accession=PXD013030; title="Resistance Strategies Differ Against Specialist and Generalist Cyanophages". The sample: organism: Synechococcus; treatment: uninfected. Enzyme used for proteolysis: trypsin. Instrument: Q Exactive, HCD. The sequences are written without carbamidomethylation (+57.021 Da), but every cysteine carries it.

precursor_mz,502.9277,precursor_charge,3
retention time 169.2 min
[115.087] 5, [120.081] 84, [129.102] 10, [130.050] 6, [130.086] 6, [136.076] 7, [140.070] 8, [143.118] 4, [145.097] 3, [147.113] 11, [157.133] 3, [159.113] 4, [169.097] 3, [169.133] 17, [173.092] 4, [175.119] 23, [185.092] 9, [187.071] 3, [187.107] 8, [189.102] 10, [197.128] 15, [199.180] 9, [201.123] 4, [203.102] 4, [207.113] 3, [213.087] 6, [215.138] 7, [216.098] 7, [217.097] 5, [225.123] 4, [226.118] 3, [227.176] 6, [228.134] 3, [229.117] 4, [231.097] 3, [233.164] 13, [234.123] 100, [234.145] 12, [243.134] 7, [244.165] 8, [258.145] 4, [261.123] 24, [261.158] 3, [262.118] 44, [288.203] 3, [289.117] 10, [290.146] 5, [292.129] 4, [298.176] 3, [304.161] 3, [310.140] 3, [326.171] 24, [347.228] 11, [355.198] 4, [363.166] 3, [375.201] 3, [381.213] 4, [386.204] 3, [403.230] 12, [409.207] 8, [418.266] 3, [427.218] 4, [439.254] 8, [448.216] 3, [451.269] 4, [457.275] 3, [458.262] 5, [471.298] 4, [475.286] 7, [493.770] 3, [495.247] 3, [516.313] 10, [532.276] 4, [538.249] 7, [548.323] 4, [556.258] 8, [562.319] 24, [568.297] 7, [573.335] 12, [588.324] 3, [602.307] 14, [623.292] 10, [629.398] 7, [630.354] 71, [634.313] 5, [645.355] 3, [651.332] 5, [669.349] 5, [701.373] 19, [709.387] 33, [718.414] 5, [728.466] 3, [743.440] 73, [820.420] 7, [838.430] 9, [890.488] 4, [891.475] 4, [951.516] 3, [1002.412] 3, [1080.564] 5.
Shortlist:
* ETPVELEFSQISK (0.99)
Modified residues: none
Formula: C67H107N15O24
Monoisotopic mass: 1505.7613 Da
Precursor mass error: -0.0 ppm
Bond coverage: 10 of 12
Precursor neutral mass: 1505.761 Da
Order taken from the database: E1-T2, P3-V4
Fragment annotation: y1 (147.113), y2 (234.145), y3 (347.228), y4 (475.286), y5 (562.319), y6 (709.387), y6++ (355.198), y7 (838.430), y8 (951.516), y9 (1080.564), b2 (231.097), b4 (427.218), b5 (556.258), b6 (669.349), y1-H2O (129.102), y1-NH3 (130.086), y4-H2O (457.275), y4-NH3 (458.262), y7-H2O (820.420), b2-H2O (213.087), b3-H2O (310.140), b4-H2O (409.207), b5-H2O (538.249), b6-H2O (651.332), a2 (203.102), internal TPV (298.176), internal PVE (326.171), internal FSQ (363.166), internal PVEL (439.254), internal PVELE (568.297), imm(F) (120.081)